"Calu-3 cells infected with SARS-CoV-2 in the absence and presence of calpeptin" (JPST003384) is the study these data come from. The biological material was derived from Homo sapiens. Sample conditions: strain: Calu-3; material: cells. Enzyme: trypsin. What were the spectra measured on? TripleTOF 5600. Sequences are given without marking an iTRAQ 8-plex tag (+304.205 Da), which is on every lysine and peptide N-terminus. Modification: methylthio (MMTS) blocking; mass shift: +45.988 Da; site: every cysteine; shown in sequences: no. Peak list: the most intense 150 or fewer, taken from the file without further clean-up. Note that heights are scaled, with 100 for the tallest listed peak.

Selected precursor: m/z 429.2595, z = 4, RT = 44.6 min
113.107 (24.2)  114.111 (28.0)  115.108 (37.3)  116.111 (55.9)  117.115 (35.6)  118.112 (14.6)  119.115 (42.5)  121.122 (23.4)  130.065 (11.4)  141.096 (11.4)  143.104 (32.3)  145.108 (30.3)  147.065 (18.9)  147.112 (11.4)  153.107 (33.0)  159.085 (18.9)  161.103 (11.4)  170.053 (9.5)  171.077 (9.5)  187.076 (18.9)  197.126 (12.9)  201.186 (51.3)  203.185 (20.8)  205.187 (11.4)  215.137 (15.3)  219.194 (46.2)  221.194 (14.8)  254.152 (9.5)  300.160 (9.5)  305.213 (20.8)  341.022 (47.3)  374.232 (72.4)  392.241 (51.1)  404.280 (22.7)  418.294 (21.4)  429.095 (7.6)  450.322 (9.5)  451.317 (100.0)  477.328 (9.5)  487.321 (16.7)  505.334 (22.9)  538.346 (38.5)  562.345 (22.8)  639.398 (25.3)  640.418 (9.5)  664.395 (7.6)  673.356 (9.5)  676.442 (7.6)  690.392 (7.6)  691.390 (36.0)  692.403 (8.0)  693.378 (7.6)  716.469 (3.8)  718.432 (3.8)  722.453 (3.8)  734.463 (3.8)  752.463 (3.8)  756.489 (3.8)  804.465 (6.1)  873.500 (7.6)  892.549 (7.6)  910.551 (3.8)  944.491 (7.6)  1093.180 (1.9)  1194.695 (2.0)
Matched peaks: reporter 113.107, reporter 114.111, reporter 115.108, reporter 116.111, reporter 117.115, reporter 118.112, reporter 119.115, reporter 121.122, intact tag 305.213, b(1) 392.241, y(1) 451.317, a(2) 477.328, b(2)-H2O 487.321, b(2) 505.334, y(2) 538.346, b(3) 562.345, y(3) 639.398, b(4) 691.390, y(4)-H2O 734.463, b(5) 804.465, b(6)-H2O 873.500, y(6)-H2O 892.549, y(6) 910.551
Candidate peptides:
1. SLGEISALTSK - 99%
Modified residues: only the fixed ones | Calculated monoisotopic mass: 1713.0134 Da | Precursor mass error: -2.6 ppm | Intensity explained: 48% | Bonds covered: 8 of 10 | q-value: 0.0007 | Organism: Homo sapiens | Neutral mass: 1713.009 Da | Order taken from the database: S6-L8